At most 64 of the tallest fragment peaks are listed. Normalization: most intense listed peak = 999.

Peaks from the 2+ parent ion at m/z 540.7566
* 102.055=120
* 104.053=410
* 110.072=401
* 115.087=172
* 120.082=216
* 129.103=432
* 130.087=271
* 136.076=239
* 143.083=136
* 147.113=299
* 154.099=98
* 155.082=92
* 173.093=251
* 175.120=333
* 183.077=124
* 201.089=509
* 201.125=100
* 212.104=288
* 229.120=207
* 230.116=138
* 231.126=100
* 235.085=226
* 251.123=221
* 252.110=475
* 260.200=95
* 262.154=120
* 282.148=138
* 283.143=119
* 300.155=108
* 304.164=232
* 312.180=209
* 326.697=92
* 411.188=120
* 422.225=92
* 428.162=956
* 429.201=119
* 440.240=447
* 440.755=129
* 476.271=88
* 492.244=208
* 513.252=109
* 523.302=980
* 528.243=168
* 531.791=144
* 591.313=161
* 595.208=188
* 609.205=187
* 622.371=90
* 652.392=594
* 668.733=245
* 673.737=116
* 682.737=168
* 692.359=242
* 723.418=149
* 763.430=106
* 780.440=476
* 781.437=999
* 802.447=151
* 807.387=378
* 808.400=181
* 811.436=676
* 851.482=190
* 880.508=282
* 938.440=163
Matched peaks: 102.055 immonium E | 104.053 immonium M | 115.087 a2 | 143.083 b2 | 175.120 y1 | 262.154 y2 | 492.244 y4 | 591.313 y5 | 692.359 y6 | 807.387 y7 | 938.440 y8
Ranked matches:
1. AAMDTVTESR	probable
PTMs: none; Formula: C42H73N13O18S; Matched intensity: 15%; Bond coverage: 7 of 9; Specificity: one end was not made by the enzyme; Order not shown by the fragments: T7-E8

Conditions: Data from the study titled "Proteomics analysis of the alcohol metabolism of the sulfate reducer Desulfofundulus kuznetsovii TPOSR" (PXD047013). The sample under study is from Desulfofundulus sp. TPOSR. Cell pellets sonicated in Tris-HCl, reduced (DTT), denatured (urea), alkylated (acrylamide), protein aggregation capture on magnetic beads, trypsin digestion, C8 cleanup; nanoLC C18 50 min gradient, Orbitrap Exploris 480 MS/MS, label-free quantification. Recorded for this sample: strain: TPOSR (DSM 110707); genome: GCF_011393055.1; material: cells; treatment: methanol (20 mM) as electron donor; time: mid-exponential phase. The proteins were cleaved with trypsin. Instrument used: Orbitrap Exploris 480. Fragmentation used: HCD.